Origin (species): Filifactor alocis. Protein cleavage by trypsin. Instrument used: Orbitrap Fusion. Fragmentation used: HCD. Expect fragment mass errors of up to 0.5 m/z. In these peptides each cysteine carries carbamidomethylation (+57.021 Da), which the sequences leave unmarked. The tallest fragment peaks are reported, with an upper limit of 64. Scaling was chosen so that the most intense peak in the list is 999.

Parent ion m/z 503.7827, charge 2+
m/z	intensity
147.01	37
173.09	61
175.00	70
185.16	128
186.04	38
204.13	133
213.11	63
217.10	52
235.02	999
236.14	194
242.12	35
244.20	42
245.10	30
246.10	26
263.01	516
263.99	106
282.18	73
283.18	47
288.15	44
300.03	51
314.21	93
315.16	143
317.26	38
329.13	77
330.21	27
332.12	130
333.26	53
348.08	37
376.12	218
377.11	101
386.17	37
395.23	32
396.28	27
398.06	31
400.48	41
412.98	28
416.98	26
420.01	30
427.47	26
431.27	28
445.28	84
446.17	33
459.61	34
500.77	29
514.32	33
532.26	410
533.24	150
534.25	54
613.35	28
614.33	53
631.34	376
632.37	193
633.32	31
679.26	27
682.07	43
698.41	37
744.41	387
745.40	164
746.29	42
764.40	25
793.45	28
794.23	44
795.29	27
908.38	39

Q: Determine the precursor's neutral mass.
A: First m/z − 1.00728, then × 2: 1005.551 Da.

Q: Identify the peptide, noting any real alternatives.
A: DFLVSIQGK
How sure: 0.99

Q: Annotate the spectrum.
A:
- 147.01: y1
- 204.13: y2
- 235.02: a2
- 263.01: b2
- 314.21: y3-H2O
- 315.16: y3-NH3
- 332.12: y3
- 348.08: a3
- 376.12: b3
- 445.28: y4
- 446.17: y4 13C
- 514.32: y5-H2O
- 532.26: y5
- 533.24: y5 13C
- 613.35: y6-H2O
- 614.33: y6-NH3
- 631.34: y6
- 632.37: y6 13C
- 744.41: y7
- 745.40: y7 13C

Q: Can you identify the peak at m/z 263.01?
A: Ion: b2. m/z: 263.01. Corresponds to the first 2 residues (DF), charge 1+.

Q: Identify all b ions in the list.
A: b2 and b3.

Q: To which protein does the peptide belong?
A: Spermidine/putrescine import ATP-binding protein PotA (potA, D6GPU7), residues 251 to 259.